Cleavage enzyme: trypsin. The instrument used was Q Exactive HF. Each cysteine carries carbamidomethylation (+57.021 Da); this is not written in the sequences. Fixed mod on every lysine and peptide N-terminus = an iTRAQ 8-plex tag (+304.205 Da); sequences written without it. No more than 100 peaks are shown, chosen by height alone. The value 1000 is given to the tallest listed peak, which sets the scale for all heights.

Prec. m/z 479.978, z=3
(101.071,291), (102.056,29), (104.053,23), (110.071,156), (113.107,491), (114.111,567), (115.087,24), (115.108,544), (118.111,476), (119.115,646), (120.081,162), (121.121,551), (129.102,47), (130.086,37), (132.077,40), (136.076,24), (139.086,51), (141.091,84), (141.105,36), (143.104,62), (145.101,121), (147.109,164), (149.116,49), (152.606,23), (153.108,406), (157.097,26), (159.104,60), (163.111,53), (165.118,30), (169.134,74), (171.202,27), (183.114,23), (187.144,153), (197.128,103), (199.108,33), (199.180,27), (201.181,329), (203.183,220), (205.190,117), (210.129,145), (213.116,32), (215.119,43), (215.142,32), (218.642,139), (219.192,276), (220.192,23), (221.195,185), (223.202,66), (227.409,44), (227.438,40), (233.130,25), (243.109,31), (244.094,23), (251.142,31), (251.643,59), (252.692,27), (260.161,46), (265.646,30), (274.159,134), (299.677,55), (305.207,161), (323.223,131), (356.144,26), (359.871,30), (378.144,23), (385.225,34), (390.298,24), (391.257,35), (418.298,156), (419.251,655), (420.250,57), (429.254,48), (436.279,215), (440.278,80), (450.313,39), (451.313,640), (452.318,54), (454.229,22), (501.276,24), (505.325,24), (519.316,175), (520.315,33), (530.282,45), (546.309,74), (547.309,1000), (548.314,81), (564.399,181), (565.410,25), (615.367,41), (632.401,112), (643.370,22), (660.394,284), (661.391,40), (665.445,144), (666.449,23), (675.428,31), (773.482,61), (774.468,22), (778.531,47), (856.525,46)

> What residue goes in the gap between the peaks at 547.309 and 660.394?
That is a gap of 113.085, so it matches leucine or isoleucine (L/I) (residue mass 113.084).

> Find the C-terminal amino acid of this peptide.
The residue is lysine (K).

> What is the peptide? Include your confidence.
NQLLTLK
Confidence in the match: 95%

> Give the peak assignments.
Q immonium at 101.071 | reporter at 113.107 | reporter at 114.111 | reporter at 115.108 | reporter at 118.111 | reporter at 119.115 | reporter at 121.121 | a1 at 391.257 | b1 at 419.251 | b1 isotope at 420.250 | y1 at 451.313 | y1 isotope at 452.318 | a2 at 519.316 | a2 isotope at 520.315 | b2-NH3 at 530.282 | b2 at 547.309 | b2 isotope at 548.314 | y2 at 564.399 | a3 at 632.401 | b3-NH3 at 643.370 | b3 at 660.394 | y3 at 665.445 | y3 isotope at 666.449 | b4 at 773.482 | y4 at 778.531 | b5-H2O at 856.525

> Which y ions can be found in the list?
y1, y2, y3 and y4.

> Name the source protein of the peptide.
Tubulin-specific chaperone E (A0A8C2Y4M9), residues 560 to 566 (not unique: other genes encoding it, 11).

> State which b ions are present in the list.
b1, b2, b3 and b4.

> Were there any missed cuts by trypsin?
Missed sites: 0.